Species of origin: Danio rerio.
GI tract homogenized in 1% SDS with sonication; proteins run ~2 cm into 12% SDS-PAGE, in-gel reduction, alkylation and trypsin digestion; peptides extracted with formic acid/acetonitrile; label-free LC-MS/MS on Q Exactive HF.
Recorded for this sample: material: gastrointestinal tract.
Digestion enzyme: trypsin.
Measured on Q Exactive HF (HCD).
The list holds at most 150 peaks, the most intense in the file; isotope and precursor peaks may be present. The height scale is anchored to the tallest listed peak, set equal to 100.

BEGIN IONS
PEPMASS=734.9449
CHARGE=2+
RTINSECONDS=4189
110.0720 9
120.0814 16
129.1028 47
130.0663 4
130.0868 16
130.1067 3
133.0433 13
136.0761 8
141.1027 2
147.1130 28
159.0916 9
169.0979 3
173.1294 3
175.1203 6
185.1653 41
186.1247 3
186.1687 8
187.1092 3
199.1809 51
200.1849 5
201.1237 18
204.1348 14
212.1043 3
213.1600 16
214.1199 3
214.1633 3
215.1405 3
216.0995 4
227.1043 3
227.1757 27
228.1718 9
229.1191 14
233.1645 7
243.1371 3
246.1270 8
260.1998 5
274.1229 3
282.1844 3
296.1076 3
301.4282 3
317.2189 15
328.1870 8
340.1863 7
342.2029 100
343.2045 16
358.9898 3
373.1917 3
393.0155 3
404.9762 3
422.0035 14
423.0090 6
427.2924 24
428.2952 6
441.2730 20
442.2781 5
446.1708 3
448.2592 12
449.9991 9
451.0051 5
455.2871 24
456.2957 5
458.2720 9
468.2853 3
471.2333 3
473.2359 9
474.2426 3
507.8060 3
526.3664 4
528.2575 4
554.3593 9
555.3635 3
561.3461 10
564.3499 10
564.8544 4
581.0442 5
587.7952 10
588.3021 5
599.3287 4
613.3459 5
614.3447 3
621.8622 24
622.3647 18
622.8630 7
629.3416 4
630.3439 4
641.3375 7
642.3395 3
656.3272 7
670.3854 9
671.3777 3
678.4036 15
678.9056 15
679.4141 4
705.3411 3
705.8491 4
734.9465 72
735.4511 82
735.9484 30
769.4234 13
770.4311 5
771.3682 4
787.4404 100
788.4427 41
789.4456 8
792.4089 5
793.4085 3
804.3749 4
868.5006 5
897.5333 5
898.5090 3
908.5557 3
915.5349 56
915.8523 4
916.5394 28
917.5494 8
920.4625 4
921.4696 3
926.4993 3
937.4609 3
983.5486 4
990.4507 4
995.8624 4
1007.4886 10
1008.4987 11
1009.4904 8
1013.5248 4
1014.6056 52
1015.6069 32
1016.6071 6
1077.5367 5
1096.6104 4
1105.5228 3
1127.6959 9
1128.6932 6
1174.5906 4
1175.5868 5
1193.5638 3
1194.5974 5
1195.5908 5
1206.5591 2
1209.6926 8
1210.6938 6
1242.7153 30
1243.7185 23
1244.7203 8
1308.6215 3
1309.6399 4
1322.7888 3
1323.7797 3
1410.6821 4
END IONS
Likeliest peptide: LLDIVKPEIMGLK (prob. 0.99)
Modifications: none | Molecular formula: C68H121N15O18S | Monoisotopic mass: 1467.8735 Da | Bond coverage: 11 of 12 | Protein match: Proteasome activator complex subunit 2 (psme2, Q9PUC4) | Protein positions: 108-120 | Species: Danio rerio | Neutral mass: 1467.875 Da | Order not fixed by the main ion series: P7-E8
Peak labels: [(129.1028, "y1-H2O"), (130.0868, "y1-NH3"), (130.1067, "y1-H2O M+1"), (147.1130, "y1"), (185.1653, "internal IV-CO"), (186.1687, "internal IV-CO M+1"), (199.1809, "a2"), (200.1849, "a2 M+1"), (201.1237, "internal LD-CO"), (213.1600, "internal IV"), (214.1633, "internal IV M+1"), (227.1043, "internal PE"), (227.1757, "b2"), (228.1718, "internal VK"), (229.1191, "internal LD"), (260.1998, "y2"), (317.2189, "y3"), (328.1870, "internal DIV"), (340.1863, "internal PEI"), (342.2029, "b3"), (343.2045, "b3 M+1"), (427.2924, "a4"), (428.2952, "a4 M+1"), (441.2730, "internal LDIV"), (442.2781, "internal LDIV M+1"), (448.2592, "y4"), (455.2871, "b4"), (458.2720, "y8 2+"), (468.2853, "internal KPEI"), (507.8060, "y9 2+"), (554.3593, "b5"), (555.3635, "b5 M+1"), (561.3461, "y5"), (564.3499, "y10 2+"), (564.8544, "y10 2+ M+1"), (613.3459, "y11-NH3 2+"), (621.8622, "y11 2+"), (622.3647, "y11 2+ M+1"), (622.8630, "y11 2+ M+2"), (641.3375, "internal PEIMGL"), (642.3395, "internal PEIMGL M+1"), (678.4036, "y12 2+"), (678.9056, "y12 2+ M+1"), (734.9465, "precursor 2+"), (735.4511, "precursor 2+ M+1"), (735.9484, "precursor 2+ M+2"), (769.4234, "y7-H2O"), (770.4311, "y7-H2O M+1"), (787.4404, "y7"), (788.4427, "y7 M+1"), (789.4456, "y7 M+2"), (897.5333, "y8-H2O"), (898.5090, "y8-NH3"), (908.5557, "b8"), (915.5349, "y8"), (916.5394, "y8 M+1"), (917.5494, "y8 M+2"), (1014.6056, "y9"), (1015.6069, "y9 M+1"), (1016.6071, "y9 M+2"), (1127.6959, "y10"), (1128.6932, "y10 M+1"), (1209.6926, "b11"), (1210.6938, "b11 M+1"), (1242.7153, "y11"), (1243.7185, "y11 M+1"), (1244.7203, "y11 M+2"), (1322.7888, "b12")]